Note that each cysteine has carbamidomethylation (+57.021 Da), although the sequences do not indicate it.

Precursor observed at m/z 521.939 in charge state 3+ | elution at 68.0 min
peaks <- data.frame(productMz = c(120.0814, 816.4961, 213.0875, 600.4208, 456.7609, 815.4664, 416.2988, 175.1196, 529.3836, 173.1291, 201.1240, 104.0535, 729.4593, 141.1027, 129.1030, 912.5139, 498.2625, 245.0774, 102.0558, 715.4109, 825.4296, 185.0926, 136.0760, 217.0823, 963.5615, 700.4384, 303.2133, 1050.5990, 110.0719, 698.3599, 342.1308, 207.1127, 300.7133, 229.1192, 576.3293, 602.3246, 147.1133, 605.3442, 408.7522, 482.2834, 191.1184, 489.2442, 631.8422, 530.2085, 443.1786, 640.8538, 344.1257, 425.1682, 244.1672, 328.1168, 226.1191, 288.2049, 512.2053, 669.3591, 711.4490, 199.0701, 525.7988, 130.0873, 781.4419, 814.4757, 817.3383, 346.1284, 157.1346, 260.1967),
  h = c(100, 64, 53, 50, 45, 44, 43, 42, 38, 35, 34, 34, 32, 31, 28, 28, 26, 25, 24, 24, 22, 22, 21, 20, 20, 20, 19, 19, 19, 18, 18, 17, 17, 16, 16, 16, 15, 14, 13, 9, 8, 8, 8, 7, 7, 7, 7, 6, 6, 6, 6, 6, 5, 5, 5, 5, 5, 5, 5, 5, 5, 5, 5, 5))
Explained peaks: y1 +R (175.1196), y2 +K (303.2133), y3 +L (416.2988), y4 +L (529.3836), y5 +A (600.4208), y5^2 (300.7133), y6 +E (729.4593), y7 +S (816.4961), y7^2 (408.7522), y8 +F (963.5615), y8^2 (482.2834), y9 +S (1050.5990), y9^2 (525.7988), y10^2 +T (576.3293), y11^2 +E (640.8538), y12^2 +D (698.3599), y13^3 +P (498.2625), y6-H2O (711.4490), y11-H2O^2 (631.8422), b8-H2O (817.3383), a2 (141.1027), int. PD-CO (185.0926), int. SE-H2O (199.0701), int. PD (213.0875), int. SE (217.0823), int. DE (245.0774), int. PDE (342.1308), int. PDET (443.1786), int. PDETS (530.2085), E immonium (102.0558), F immonium (120.0814)
Best candidate: APDETSFSEALLKR
Probability: 99%
PTMs: none; Molecular formula: C68H110N18O24; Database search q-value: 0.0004; Protein match: Interleukin enhancer-binding factor 2 (ILF2, Q12905); Protein's organism: Homo sapiens; Peptide ends: one end was not made by the enzyme

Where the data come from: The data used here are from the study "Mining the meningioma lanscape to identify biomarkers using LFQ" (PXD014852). Material from Homo sapiens was analysed. Sample conditions: material: brain tumor tissue; clinical group: meningioma. The proteins underwent trypsin digestion. Fragmentation: HCD; instrument: Q Exactive.